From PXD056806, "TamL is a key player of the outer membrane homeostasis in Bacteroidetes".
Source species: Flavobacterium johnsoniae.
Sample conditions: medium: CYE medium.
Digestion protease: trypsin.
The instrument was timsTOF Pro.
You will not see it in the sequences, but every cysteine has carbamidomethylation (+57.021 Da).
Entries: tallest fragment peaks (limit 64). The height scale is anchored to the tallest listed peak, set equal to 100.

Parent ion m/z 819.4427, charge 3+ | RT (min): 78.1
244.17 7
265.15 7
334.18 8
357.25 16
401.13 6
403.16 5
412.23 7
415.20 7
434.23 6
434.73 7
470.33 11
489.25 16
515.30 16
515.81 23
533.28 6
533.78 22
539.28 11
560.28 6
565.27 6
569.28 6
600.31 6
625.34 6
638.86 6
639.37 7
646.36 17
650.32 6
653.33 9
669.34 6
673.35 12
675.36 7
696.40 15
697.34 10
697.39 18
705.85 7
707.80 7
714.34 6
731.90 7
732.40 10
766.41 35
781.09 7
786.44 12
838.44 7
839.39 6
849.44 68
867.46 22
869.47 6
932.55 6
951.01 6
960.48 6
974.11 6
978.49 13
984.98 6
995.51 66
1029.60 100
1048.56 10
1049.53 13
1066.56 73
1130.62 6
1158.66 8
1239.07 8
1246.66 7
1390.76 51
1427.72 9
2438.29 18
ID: APLAGENITQAPTYPSDFILIPK (prob. 98%)
PTMs: none
Theoretical neutral mass: 2455.2999 Da
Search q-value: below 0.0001
Protein match: PrcB C-terminal (SAMN05444388_10351, A0A1M5KFK6)
Protein positions: 126-148
Neutral mass: 2455.306 Da
Fragment ions: 244.17 (y2) | 357.25 (y3) | 470.33 (y4) | 932.55 (y8) | 1029.60 (y9) | 515.30 (y9++) | 1390.76 (y12) | 539.28 (b6) | 653.33 (b7) | 766.41 (b8) | 867.46 (b9) | 995.51 (b10) | 1066.56 (b11) | 1427.72 (b14) | 638.86 (y11-NH3++) | 786.44 (y14-H2O++) | 951.01 (y17-NH3++) | 849.44 (b9-H2O) | 978.49 (b10-NH3) | 1048.56 (b11-H2O) | 1049.53 (b11-NH3) | 1246.66 (b13-H2O)